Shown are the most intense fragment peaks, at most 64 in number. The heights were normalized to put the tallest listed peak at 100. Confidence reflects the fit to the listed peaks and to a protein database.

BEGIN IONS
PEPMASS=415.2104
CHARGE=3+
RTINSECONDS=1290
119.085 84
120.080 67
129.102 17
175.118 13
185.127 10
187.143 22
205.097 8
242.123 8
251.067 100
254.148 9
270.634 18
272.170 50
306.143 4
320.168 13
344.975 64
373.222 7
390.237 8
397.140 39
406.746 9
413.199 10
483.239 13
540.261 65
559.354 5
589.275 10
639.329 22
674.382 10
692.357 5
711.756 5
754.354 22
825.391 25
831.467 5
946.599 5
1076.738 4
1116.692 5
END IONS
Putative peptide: FGTIADVGGGHGR, very strong
Mods: none
Chemical formula: C53H82N18O17
Monoisotopic mass: 1242.6105 Da
Mass error: -0.9 ppm
Matched intensity: 38%
Backbone bonds with an ion: 8 of 12
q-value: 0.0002
Fragment assignments: [(120.08, "Imm-F"), (175.12, "y_1"), (205.10, "b_2"), (242.12, "y_5^2"), (270.63, "y_6^2"), (306.14, "b_3"), (320.17, "y_7^2"), (413.20, "y_9^2"), (483.24, "y_5"), (540.26, "y_6"), (639.33, "y_7"), (754.35, "y_8"), (825.39, "y_9")]

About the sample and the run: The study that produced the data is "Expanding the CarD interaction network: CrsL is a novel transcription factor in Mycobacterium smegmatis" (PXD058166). The sample was taken from Mycolicibacterium smegmatis. Recorded for this sample: material: cells; genotype: CarD-FLAG; treatment: anhydrotetracycline induction; dose: 1 ng/mL anhydrotetracycline; time: stationary phase (24 h); medium: Middlebrook 7H9 with 0.2% glycerol and 0.05% Tween 80; extract: anti-FLAG immunoprecipitation eluate. Protease: trypsin. Fragmentation by HCD; spectra measured on Orbitrap Fusion Lumos.